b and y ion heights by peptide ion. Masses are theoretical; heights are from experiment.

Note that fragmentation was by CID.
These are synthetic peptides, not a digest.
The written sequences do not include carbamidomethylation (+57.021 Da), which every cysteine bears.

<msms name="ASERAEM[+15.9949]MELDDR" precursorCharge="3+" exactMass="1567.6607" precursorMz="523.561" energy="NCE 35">
<masses>159.076 175.119 203.090 258.132 259.632 288.119 290.146 322.654 324.153 389.674 396.171 405.173 444.220 461.691 463.191 515.257 518.257 563.231 582.755 640.268 641.282 644.300 647.299 697.782 705.803 749.319 778.340 791.335 922.376 925.375 1051.418</masses>
<heights>2 10 2 2 5 7 40 1 4 11 39 53 12 34 17 87 100 3 22 15 15 14 34 5 36 14 20 20 8 2 6</heights>
<label>"b2" "y1" "y3++" "b5++" "y4++" "b3" "y2" "b6++" "y5++" "y6++" "b7++" "y3" "b4" "b8++" "y7++" "b5" "y4" "y9++" "b10++" "b11++" "y10++" "b6" "y5" "b12++" "y11++" "y12++" "y6" "b7" "b8" "y7" "b9"</label>
</msms>

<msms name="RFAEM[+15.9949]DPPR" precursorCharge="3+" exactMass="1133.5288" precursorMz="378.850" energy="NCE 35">
<masses>185.116 242.629 272.172 304.177 316.147 326.150 369.224 375.214 383.663 432.189 484.251 504.257 631.287 651.292 766.319</masses>
<heights>18 7 9 8 28 100 77 1 1 3 68 34 2 5 6</heights>
<label>"y3++" "y4++" "y2" "b2" "y5++" "b5++" "y3" "b3" "b6++" "b7++" "y4" "b4" "y5" "b5" "b6"</label>
</msms>

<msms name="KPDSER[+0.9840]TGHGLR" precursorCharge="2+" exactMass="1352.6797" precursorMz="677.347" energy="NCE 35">
<masses>226.155 288.203 341.182 345.224 428.214 482.283 505.239 539.305 557.257 564.773 613.300 640.353 714.342 797.438 815.389 872.411 926.480 1009.470 1013.512 1128.539 1179.575</masses>
<heights>31 4 36 11 3 2 1 18 8 37 59 100 4 10 3 2 7 3 37 53 8</heights>
<label>"b2" "y2" "b3" "y3" "b4" "y4" "b9++" "y5" "b5" "y10++" "y11++" "y6" "b6" "y7" "b7" "b8" "y8" "b9" "y9" "y10" "b11"</label>
</msms>

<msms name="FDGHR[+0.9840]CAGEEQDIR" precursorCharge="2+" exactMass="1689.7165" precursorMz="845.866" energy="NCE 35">
<masses>288.203 403.230 457.183 531.289 614.268 660.331 686.307 714.818 758.810 772.331 774.299 789.374 902.357 917.432 1031.400 1077.463 1160.443 1234.548 1288.501 1403.528 1516.612</masses>
<heights>51 2 13 12 6 23 6 71 2 2 7 7 2 21 8 100 5 17 2 38 6</heights>
<label>"y2" "y3" "b4" "y4" "b5" "y5" "y11++" "y12++" "b13++" "y13++" "b6" "y6" "b8" "y8" "b9" "y9" "b10" "y10" "b11" "b12" "b13"</label>
</msms>